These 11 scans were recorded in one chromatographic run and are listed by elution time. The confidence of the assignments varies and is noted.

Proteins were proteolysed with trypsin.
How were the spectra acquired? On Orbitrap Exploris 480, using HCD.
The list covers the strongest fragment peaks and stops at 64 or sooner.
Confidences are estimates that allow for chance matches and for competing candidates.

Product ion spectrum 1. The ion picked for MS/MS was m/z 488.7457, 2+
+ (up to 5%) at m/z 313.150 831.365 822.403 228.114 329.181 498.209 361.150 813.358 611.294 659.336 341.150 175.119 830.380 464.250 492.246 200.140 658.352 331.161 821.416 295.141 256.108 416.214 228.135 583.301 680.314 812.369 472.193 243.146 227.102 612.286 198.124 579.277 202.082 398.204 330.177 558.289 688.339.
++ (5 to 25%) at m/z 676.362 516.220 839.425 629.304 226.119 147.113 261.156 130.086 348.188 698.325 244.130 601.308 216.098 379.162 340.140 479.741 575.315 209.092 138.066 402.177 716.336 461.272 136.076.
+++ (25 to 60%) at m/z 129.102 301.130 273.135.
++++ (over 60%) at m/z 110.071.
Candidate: HYTNLSNK (99%)
Modifications: none; Share of listed intensity explained: 88%
Peak labels: 110.07 (immonium H), 129.10 (y1-H2O), 130.09 (y1-NH3), 136.08 (immonium Y), 147.11 (y1), 200.14 (internal-NL-CO), 202.08 (internal-SN), 216.10 (internal-TN), 228.14 (internal-NL), 243.15 (y2-H2O), 244.13 (y2-NH3), 261.16 (y2), 273.14 (a2), 301.13 (b2), 329.18 (internal-TNL), 330.18 (y3-H2O), 331.16 (y3-NH3), 348.19 (y3), 361.15 (internal-YTN-H2O), 379.16 (internal-YTN), 402.18 (b3), 416.21 (internal-TNLS), 461.27 (y4), 479.74 (precursor-H2O 2+), 492.25 (internal-YTNL), 498.21 (b4-H2O), 516.22 (b4), 558.29 (y5-NH3), 575.32 (y5), 601.31 (a5), 611.29 (b5-H2O), 629.30 (b5), 658.35 (y6-H2O), 659.34 (y6-NH3), 676.36 (y6), 688.34 (a6), 698.33 (b6-H2O), 716.34 (b6), 812.37 (b7-H2O), 813.36 (b7-NH3), 821.42 (y7-H2O), 822.40 (y7-NH3), 830.38 (b7), 839.43 (y7)

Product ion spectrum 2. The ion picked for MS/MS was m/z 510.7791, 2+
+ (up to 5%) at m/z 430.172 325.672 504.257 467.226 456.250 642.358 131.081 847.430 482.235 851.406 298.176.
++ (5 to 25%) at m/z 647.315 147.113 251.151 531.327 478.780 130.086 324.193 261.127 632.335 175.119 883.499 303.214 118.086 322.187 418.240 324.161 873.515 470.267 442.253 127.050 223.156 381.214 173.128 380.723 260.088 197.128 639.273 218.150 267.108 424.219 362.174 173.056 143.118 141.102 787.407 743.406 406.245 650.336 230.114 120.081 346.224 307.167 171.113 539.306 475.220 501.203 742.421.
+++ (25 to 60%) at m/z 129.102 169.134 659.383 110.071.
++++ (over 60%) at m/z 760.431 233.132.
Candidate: M(+15.99)ITQIDRK (99%)
Modifications: oxidation on M1; Share of listed intensity explained: 50%
Peak labels: 129.10 (y1-H2O), 130.09 (y1-NH3), 147.11 (y1), 197.13 (b2-CH4SO), 230.11 (internal-TQ), 233.13 (a2), 261.13 (b2), 298.18 (b3-CH4SO), 303.21 (y2), 362.17 (b3), 380.72 (y6 2+), 418.24 (y3), 478.78 (precursor-CH4SO 2+), 531.33 (y4), 642.36 (y5-NH3), 659.38 (y5), 742.42 (y6-H2O), 743.41 (y6-NH3), 760.43 (y6), 873.52 (y7)

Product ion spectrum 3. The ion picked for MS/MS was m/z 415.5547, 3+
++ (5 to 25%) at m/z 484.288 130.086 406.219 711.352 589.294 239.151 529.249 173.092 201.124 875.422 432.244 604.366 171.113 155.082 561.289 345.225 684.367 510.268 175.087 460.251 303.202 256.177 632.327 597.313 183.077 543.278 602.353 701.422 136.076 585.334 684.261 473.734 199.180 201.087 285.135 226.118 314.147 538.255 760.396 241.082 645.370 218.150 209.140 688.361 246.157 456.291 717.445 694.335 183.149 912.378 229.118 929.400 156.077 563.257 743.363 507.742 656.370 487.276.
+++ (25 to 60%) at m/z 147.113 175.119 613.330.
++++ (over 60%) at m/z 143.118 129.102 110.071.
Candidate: VRVEEAEEGVK (99%)
Modifications: none; Share of listed intensity explained: 34%
Peak labels: 129.10 (y1-H2O), 130.09 (y1-NH3), 147.11 (y1), 239.15 (b2-NH3), 256.18 (b2), 303.20 (y3), 432.24 (y4), 456.29 (a4), 484.29 (b4), 543.28 (y5-H2O), 561.29 (y5), 585.33 (a5), 613.33 (b5), 632.33 (y6), 656.37 (a6), 684.37 (b6), 743.36 (y7-H2O)

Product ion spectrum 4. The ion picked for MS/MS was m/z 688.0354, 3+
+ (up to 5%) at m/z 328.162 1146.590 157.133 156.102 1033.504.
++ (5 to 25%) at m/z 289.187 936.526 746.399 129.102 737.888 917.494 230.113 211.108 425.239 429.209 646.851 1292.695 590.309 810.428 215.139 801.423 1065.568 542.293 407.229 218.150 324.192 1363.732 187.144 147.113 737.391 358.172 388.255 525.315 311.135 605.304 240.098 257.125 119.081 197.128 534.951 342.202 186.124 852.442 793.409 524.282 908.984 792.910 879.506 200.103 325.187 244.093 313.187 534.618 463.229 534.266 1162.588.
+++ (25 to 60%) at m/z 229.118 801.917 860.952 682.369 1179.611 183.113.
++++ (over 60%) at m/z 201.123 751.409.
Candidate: EVLTQQAINEGKPEHVAAK (99%)
Modifications: none; Share of listed intensity explained: 87%
Peak labels: 129.10 (y1-H2O), 147.11 (y1), 186.12 (internal-GK), 187.14 (internal-LT-CO), 197.13 (internal-LT-H2O), 200.10 (internal-QA), 201.12 (a2), 211.11 (b2-H2O), 215.14 (internal-LT), 218.15 (y2), 229.12 (b2), 230.11 (internal-TQ), 244.09 (internal-NE), 257.13 (internal-QQ), 289.19 (y3), 313.19 (internal-QAI), 324.19 (b3-H2O), 328.16 (internal-QQA), 342.20 (b3), 358.17 (internal-TQQ), 388.26 (y4), 425.24 (b4-H2O), 429.21 (internal-TQQA), 463.23 (internal-PEHV), 524.28 (y10-H2O 2+), 525.32 (y5), 534.27 (internal-PEHVA), 590.31 (y11 2+), 605.30 (internal-PEHVAA), 646.85 (y12 2+), 682.37 (y13 2+), 737.39 (y14-H2O 2+), 737.89 (y14-NH3 2+), 746.40 (y14 2+), 751.41 (y7), 801.42 (y15-H2O 2+), 801.92 (y15-NH3 2+), 810.43 (y15 2+), 852.44 (y16-NH3 2+), 860.95 (y16 2+), 879.51 (y8), 908.98 (y17-NH3 2+), 917.49 (y17 2+), 936.53 (y9), 1065.57 (y10), 1162.59 (y11-NH3), 1179.61 (y11), 1292.70 (y12), 1363.73 (y13)

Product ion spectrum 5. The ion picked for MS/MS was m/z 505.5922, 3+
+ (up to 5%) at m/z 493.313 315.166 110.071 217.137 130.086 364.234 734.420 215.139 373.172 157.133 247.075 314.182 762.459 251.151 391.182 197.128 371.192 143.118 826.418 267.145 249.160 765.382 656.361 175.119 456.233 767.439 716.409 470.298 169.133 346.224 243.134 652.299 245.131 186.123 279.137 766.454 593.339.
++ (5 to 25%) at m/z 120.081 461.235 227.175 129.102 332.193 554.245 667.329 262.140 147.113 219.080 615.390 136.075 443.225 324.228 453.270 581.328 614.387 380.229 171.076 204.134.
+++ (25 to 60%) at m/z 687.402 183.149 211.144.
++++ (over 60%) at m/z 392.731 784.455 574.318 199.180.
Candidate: EILDFAEQIHSGR (50%); THQAFGDALIQADK (25%); something unlisted (25%)
Another sequence also explains some of the peaks.
Peak labels under the best match: 110.07 (immonium H), 120.08 (immonium F), 175.12 (y1), 215.14 (a2), 243.13 (b2), 456.23 (y4), 826.42 (y7)
Looks chimeric with: LLPLIEQGK/2 at m/z 505.82, with 147.11 (y1), 204.13 (y2), 227.18 (b2), 324.23 (b3), 332.19 (y3), 461.24 (y4), 574.32 (y5), 687.40 (y6), 784.46 (y7)

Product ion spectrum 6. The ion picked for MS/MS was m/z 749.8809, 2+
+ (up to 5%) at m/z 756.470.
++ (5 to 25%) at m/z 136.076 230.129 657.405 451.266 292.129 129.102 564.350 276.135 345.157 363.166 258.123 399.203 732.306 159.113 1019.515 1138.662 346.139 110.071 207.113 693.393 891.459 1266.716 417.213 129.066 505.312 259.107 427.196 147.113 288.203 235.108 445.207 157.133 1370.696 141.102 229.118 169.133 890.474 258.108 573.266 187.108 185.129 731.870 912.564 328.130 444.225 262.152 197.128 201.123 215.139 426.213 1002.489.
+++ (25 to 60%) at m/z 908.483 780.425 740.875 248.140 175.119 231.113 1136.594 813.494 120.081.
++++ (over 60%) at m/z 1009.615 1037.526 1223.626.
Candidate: QFSVEQSEIYLR (99%)
Modifications: none; Share of listed intensity explained: 63%
Peak labels: 120.08 (immonium F), 136.08 (immonium Y), 159.11 (internal-SV-CO), 175.12 (y1), 187.11 (internal-SV), 201.12 (internal-VE-CO), 207.11 (internal-FS-CO), 229.12 (internal-VE), 235.11 (internal-FS), 248.14 (a2), 258.11 (internal-EQ), 258.12 (b2-H2O), 259.11 (b2-NH3), 276.14 (b2), 288.20 (y2), 345.16 (b3-H2O), 346.14 (b3-NH3), 363.17 (b3), 444.23 (b4-H2O), 445.21 (b4-NH3), 451.27 (y3), 564.35 (y4), 573.27 (b5-H2O), 693.39 (y5), 740.88 (precursor-H2O 2+), 780.43 (y6), 890.47 (y7-H2O), 891.46 (y7-NH3), 908.48 (y7), 1019.52 (y8-H2O), 1037.53 (y8), 1136.59 (y9), 1223.63 (y10), 1370.70 (y11)

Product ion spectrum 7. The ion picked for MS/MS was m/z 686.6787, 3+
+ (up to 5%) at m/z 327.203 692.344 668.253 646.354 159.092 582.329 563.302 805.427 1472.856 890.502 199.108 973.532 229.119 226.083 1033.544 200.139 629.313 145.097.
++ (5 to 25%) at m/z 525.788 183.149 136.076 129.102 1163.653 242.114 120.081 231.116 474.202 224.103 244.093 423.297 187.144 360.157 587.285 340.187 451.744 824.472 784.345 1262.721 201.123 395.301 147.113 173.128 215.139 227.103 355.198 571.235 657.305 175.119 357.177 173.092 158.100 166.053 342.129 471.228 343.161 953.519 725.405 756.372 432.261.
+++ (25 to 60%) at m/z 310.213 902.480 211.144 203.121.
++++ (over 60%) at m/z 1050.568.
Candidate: ATSIPEDTQNVPLEMWVK (90%)
Modifications: none; Share of listed intensity explained: 19%
Peak labels: 129.10 (y1-H2O), 145.10 (a2), 147.11 (y1), 159.09 (immonium W), 173.09 (b2), 242.11 (b3-H2O), 355.20 (b4-H2O), 432.26 (y3), 451.74 (y7 2+), 563.30 (y4), 629.31 (y16 3+), 692.34 (y5), 805.43 (y6), 902.48 (y7)
Looks chimeric with: MVENIPLVIPEVNSHVLR/3 at m/z 687.05, with 175.12 (y1), 231.12 (b2), 360.16 (b3), 474.20 (b4), 587.29 (b5), 725.41 (y6), 824.47 (y7), 953.52 (y8), 1050.57 (y9), 1163.65 (y10), 1262.72 (y11), 1472.86 (y13)

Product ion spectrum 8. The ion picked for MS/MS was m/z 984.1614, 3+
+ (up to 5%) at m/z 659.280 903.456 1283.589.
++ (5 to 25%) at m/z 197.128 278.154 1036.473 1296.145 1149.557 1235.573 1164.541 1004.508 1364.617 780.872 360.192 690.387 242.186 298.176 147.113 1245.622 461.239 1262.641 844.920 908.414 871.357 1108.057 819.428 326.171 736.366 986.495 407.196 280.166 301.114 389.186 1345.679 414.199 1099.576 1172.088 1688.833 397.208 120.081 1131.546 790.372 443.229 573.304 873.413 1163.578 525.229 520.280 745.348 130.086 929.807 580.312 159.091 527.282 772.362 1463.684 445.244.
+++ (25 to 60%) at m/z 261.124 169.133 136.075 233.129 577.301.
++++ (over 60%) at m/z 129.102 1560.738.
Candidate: YPVTFQGDQILKPVEAC(+57.02)GQEIGLEMK (98%)
Modifications: carbamidomethylation on C17; Share of listed intensity explained: 92%
Peak labels: 120.08 (immonium F), 129.10 (y1-H2O), 130.09 (y1-NH3), 136.08 (immonium Y), 147.11 (y1), 169.13 (internal-PV-CO), 197.13 (internal-PV), 233.13 (a2), 242.19 (internal-LK), 261.12 (b2), 278.15 (y2), 280.17 (internal-PVT-H2O), 298.18 (internal-PVT), 301.11 (internal-QGD), 326.17 (internal-PVE), 360.19 (b3), 389.19 (y3-H2O), 397.21 (internal-PVEA), 407.20 (y3), 414.20 (internal-GDQI), 443.23 (b4-H2O), 445.24 (internal-PVTF), 461.24 (b4), 520.28 (y4), 573.30 (internal-PVTFQ), 577.30 (y5), 690.39 (y6), 736.37 (b6), 772.36 (y14-NH3 2+), 780.87 (y14 2+), 819.43 (y7), 844.92 (y15 2+), 908.41 (b8), 929.81 (y25 3+), 986.50 (y9-H2O), 1004.51 (y9), 1036.47 (b9), 1108.06 (y20 2+), 1131.55 (b10-H2O), 1149.56 (b10), 1163.58 (y21-NH3 2+), 1164.54 (y10), 1172.09 (y21 2+), 1235.57 (y11), 1245.62 (y22 2+), 1262.64 (b11), 1296.15 (y23 2+), 1345.68 (y24 2+), 1364.62 (y12), 1463.68 (y13), 1560.74 (y14), 1688.83 (y15)

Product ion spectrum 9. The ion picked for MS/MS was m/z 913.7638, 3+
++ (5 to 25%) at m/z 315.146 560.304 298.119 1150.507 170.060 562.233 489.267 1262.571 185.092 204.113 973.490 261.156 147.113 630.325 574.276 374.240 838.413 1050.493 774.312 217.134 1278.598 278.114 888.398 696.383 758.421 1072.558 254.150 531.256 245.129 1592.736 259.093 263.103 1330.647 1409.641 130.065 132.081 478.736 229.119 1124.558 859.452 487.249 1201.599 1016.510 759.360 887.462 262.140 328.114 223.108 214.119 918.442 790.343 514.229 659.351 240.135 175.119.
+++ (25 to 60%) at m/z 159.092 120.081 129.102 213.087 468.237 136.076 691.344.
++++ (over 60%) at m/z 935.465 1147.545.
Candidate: WQKPGVYNVEEFDPDPFMADLNK (99%)
Modifications: none; Share of listed intensity explained: 83%
Peak labels: 120.08 (immonium F), 129.10 (y1-H2O), 136.08 (immonium Y), 147.11 (y1), 159.09 (immonium W), 185.09 (internal-DP-CO), 213.09 (internal-DP), 214.12 (internal-NV), 217.13 (internal-PF-CO), 229.12 (internal-VE), 245.13 (internal-PF), 254.15 (internal-PGV), 259.09 (internal-EE), 261.16 (y2), 262.14 (b4-NH3 2+), 263.10 (internal-FD), 278.11 (internal-YN), 298.12 (b2-NH3), 315.15 (b2), 328.11 (internal-DPD), 374.24 (y3), 468.24 (y8 2+), 478.74 (b8-NH3 2+), 487.25 (b8 2+), 489.27 (y4), 531.26 (internal-PGVYN), 560.30 (y5), 562.23 (internal-PFMAD), 574.28 (y10 2+), 630.33 (internal-PGVYNV), 691.34 (y6), 696.38 (b6), 838.41 (y7), 859.45 (b7), 918.44 (y8-NH3), 935.47 (y8), 973.49 (b8), 1050.49 (y9), 1072.56 (b9), 1147.55 (y10), 1201.60 (b10), 1262.57 (y11), 1330.65 (b11), 1409.64 (y12), 1592.74 (b13)

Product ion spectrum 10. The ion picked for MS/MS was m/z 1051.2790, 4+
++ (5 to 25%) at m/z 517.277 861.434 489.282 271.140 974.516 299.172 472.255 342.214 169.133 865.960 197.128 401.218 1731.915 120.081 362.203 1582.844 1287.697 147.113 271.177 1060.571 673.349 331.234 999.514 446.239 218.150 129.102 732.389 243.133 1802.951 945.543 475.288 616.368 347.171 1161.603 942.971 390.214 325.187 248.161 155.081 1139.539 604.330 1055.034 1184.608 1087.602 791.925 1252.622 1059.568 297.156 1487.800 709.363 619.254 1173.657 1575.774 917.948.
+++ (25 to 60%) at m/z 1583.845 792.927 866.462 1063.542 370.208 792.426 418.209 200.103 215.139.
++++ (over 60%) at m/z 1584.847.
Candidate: ELPPPMLHPGTLKPC(+57.02)TIEDLQPVFC(+57.02)DELIEQELNTK (90%)
Modifications: carbamidomethylation on C15 and carbamidomethylation on C25; Share of listed intensity explained: 18%
Peak labels: 120.08 (immonium F), 129.10 (y1-H2O), 147.11 (y1), 215.14 (a2), 243.13 (b2), 248.16 (y2), 362.20 (y3), 475.29 (y4), 604.33 (y5), 732.39 (y6), 861.43 (y7), 917.95 (y15 2+), 974.52 (y8), 1055.03 (b19-H2O 2+), 1087.60 (y9), 1184.61 (b21 2+)
Looks chimeric with: GAAVAFPAQNLDNTLGEVLAK/2 at m/z 1050.06, with 200.10 (b3), 218.15 (y2), 299.17 (b4), 331.23 (y3), 370.21 (b5), 517.28 (b6), 616.37 (y6), 1059.57 (y10), 1582.84 (y15)

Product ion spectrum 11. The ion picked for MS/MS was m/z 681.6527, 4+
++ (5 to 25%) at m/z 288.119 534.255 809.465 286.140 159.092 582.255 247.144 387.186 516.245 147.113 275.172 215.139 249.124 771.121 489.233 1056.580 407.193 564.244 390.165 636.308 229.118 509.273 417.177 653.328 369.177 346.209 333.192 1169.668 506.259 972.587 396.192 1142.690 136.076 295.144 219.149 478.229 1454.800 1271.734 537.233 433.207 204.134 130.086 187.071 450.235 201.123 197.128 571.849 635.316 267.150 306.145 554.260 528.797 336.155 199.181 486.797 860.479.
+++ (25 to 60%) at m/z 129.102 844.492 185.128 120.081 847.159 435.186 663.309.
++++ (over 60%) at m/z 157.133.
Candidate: ALLDGTVFRAPVLVEGIKPLVTTWK (90%)
Modifications: none; Share of listed intensity explained: 45%
Peak labels: 120.08 (immonium F), 129.10 (y1-H2O), 130.09 (y1-NH3), 147.11 (y1), 157.13 (a2), 159.09 (immonium W), 185.13 (b2), 286.14 (internal-LDG), 333.19 (y2), 387.19 (internal-LDGT), 486.80 (y8 2+), 571.85 (y10 2+), 771.12 (y21 3+), 809.47 (y22 3+), 844.49 (y7), 847.16 (y23 3+), 972.59 (y8), 1142.69 (y10), 1271.73 (y11)